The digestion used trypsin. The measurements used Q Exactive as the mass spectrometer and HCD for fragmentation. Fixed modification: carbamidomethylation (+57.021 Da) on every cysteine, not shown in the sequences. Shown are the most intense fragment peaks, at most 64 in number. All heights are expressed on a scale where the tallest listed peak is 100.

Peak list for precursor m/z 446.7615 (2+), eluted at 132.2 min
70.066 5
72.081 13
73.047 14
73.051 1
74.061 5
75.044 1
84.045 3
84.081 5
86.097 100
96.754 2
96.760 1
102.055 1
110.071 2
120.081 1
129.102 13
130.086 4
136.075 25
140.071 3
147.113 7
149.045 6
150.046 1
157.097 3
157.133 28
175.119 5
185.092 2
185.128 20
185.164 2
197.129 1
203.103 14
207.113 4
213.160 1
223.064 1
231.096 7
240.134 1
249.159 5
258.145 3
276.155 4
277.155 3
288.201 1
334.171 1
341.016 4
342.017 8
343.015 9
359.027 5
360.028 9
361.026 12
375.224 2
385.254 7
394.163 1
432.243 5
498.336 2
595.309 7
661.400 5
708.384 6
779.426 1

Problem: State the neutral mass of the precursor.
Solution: M = (m/z − 1.00728) × 2 = 891.508 Da.

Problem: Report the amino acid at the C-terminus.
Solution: The residue is lysine (K).

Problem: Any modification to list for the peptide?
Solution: Nope.

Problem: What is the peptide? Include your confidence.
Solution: LALYGVEK
Assignment confidence: 99%

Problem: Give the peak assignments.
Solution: 147.113 -> y1, 276.155 -> y2, 375.224 -> y3, 432.243 -> y4, 595.309 -> y5, 708.384 -> y6, 779.426 -> y7, 185.128 -> b2, 129.102 -> y1-H2O, 130.086 -> y1-NH3, 258.145 -> y2-H2O, 157.133 -> a2, 157.097 -> GV internal, 249.159 -> LY-CO internal, 277.155 -> LY internal, 72.081 -> immonium V, 84.045 -> immonium E-H2O, 84.081 -> immonium K-NH3, 86.097 -> immonium L/I, 102.055 -> immonium E, 136.075 -> immonium Y

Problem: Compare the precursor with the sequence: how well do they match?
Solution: Theory gives m/z 446.7606; the error is then +2.1 ppm.

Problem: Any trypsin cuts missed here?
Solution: The peptide contains none.